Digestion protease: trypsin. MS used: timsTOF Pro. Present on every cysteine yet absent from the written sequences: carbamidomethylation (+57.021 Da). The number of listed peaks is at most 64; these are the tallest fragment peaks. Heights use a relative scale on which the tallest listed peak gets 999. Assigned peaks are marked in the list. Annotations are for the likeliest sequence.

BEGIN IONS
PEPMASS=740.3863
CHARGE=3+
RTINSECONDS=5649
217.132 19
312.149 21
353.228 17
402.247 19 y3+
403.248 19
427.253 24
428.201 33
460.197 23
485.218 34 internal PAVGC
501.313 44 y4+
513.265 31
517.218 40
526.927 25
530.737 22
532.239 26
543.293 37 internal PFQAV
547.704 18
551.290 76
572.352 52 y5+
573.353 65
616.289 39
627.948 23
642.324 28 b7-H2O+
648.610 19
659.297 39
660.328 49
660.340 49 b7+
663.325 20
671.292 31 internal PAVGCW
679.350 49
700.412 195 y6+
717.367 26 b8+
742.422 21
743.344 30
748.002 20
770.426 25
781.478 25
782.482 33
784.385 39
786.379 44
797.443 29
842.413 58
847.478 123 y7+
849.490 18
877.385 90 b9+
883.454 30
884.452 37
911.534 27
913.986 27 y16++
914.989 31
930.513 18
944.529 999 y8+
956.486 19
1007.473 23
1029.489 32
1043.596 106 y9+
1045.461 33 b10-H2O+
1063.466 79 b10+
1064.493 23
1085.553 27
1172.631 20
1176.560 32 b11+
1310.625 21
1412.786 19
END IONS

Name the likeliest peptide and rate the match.
1. FSSAPAVGCWLVPFQAVVQR, probability 99%